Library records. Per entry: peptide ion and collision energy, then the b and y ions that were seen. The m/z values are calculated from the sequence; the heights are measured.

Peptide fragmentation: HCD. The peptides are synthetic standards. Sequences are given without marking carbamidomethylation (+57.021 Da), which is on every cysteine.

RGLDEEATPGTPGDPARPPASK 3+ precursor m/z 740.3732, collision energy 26
mz:147.1128, h:0.020, id:y1
mz:234.1448, h:0.040, id:y2
mz:350.6667, h:0.010, id:b6²⁺
mz:386.1852, h:0.030, id:b7²⁺
mz:412.2429, h:0.530, id:y8²⁺
mz:436.7090, h:0.080, id:b8²⁺
mz:442.2408, h:0.050, id:b4
mz:469.7563, h:0.020, id:y9²⁺
mz:499.2875, h:0.110, id:y5
mz:513.7462, h:0.030, id:b10²⁺
mz:546.7935, h:1.000, id:y11²⁺
mz:564.2700, h:0.080, id:b11²⁺
mz:571.2834, h:0.020, id:b5
mz:597.3173, h:0.070, id:y12²⁺
mz:612.7964, h:0.020, id:b12²⁺
mz:641.3071, h:0.010, id:b13²⁺
mz:655.3886, h:0.020, id:y6
mz:674.3544, h:0.420, id:y14²⁺
mz:700.3260, h:0.080, id:b6
mz:724.8782, h:0.050, id:y15²⁺
mz:760.3968, h:0.010, id:y16²⁺
mz:771.3632, h:0.160, id:b7
mz:823.4785, h:0.390, id:y8
mz:860.9161, h:0.120, id:b17²⁺
mz:872.4108, h:0.700, id:b8
mz:889.4394, h:0.020, id:y18²⁺
mz:938.5054, h:0.040, id:y9
mz:993.4874, h:0.050, id:b20²⁺
mz:995.5269, h:0.080, id:y10
mz:1026.4851, h:0.110, id:b10
mz:1037.0034, h:0.040, id:b21²⁺
mz:1092.5796, h:0.490, id:y11
mz:1127.5327, h:0.430, id:b11
mz:1193.6273, h:0.010, id:y12
mz:1250.6488, h:0.030, id:y13
mz:1347.7015, h:0.060, id:y14
mz:1396.6339, h:0.140, id:b14

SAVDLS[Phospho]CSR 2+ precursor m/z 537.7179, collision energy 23
mz:159.0764, h:0.350, id:b2
mz:175.1190, h:0.040, id:y1
mz:258.1448, h:0.320, id:b3
mz:373.1718, h:0.220, id:b4
mz:458.6833, h:0.580, id:y7²⁺
mz:486.2558, h:0.170, id:b5
mz:494.2019, h:0.040, id:y8²⁺
mz:589.1800, h:0.650, id:y4
mz:702.2640, h:0.310, id:y5
mz:817.2910, h:1.000, id:y6
mz:916.3594, h:0.350, id:y7

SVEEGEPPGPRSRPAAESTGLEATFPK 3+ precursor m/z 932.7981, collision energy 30
mz:147.1128, h:0.093, id:y1
mz:187.1077, h:0.041, id:b2
mz:244.1656, h:1.000, id:y2
mz:316.1503, h:0.031, id:b3
mz:391.2340, h:0.134, id:y3
mz:492.2816, h:0.021, id:y4
mz:563.3188, h:0.031, id:y5
mz:631.2570, h:0.021, id:b6
mz:689.8391, h:0.124, id:b13²⁺
mz:873.9239, h:0.041, id:b17²⁺
mz:996.4745, h:0.041, id:b20²⁺
mz:1053.0165, h:0.124, id:b21²⁺
mz:1083.5687, h:0.093, id:y21²⁺
mz:1117.5378, h:0.196, id:b22²⁺
mz:1153.0564, h:0.113, id:b23²⁺
mz:1203.5802, h:0.289, id:b24²⁺
mz:1241.1221, h:0.031, id:y24²⁺
mz:1277.1144, h:0.495, id:b25²⁺
mz:1305.6433, h:0.031, id:y25²⁺

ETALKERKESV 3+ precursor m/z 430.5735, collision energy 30
mz:118.0863, h:0.150, id:y1
mz:205.1183, h:0.120, id:y2
mz:231.0975, h:0.060, id:b2
mz:309.6821, h:0.050, id:y5²⁺
mz:374.2034, h:0.110, id:y6²⁺
mz:438.2509, h:0.610, id:y7²⁺
mz:494.7929, h:0.540, id:y8²⁺
mz:530.3115, h:0.900, id:y9²⁺
mz:543.3011, h:0.070, id:b9²⁺
mz:580.8353, h:0.360, id:y10²⁺
mz:586.8171, h:1.000, id:b10²⁺
mz:747.3995, h:0.160, id:y6
mz:875.4945, h:0.110, id:y7

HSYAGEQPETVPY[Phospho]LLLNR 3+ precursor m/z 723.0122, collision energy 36
mz:175.1190, h:0.220, id:y1
mz:225.0982, h:0.110, id:b2
mz:289.1619, h:0.050, id:y2
mz:388.1616, h:0.040, id:b3
mz:402.2459, h:0.110, id:y3
mz:459.1987, h:0.110, id:b4
mz:484.7519, h:0.800, id:y7²⁺
mz:515.3300, h:0.080, id:y4
mz:516.2201, h:0.040, id:b5
mz:628.4141, h:0.150, id:y5
mz:645.2627, h:0.190, id:b6
mz:773.3213, h:0.600, id:b7
mz:871.4437, h:0.140, id:y6
mz:968.4965, h:1.000, id:y7
mz:1067.5649, h:0.070, id:y8
mz:1100.4644, h:0.040, id:b10
mz:1168.6125, h:0.120, id:y9
mz:1199.5327, h:0.030, id:b11

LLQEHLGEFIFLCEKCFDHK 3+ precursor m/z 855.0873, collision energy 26
mz:284.1717, h:1.000, id:y2
mz:621.3355, h:0.200, id:b5
mz:734.4196, h:0.200, id:b6
mz:915.4211, h:0.600, id:y14²⁺
mz:971.9631, h:0.400, id:y15²⁺
mz:1040.4926, h:0.600, id:y16²⁺
mz:1105.0139, h:0.400, id:y17²⁺
mz:1140.5450, h:1.000, id:b18²⁺
mz:1169.0432, h:0.200, id:y18²⁺

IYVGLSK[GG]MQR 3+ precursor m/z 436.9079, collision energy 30
mz:175.1190, h:0.230, id:y1
mz:277.1547, h:0.410, id:b2
mz:303.1775, h:0.270, id:y2
mz:338.6816, h:0.070, id:y4²⁺
mz:376.2231, h:0.020, id:b3
mz:382.1976, h:0.300, id:y5²⁺
mz:433.2445, h:0.040, id:b4
mz:434.2180, h:0.530, id:y3
mz:438.7396, h:0.250, id:y6²⁺
mz:467.2504, h:0.240, id:y7²⁺
mz:516.7845, h:0.220, id:y8²⁺
mz:598.3162, h:0.050, id:y9²⁺
mz:676.3559, h:0.300, id:y4
mz:763.3879, h:0.880, id:y5
mz:876.4720, h:0.270, id:y6
mz:933.4935, h:1.000, id:y7
mz:1032.5619, h:0.050, id:y8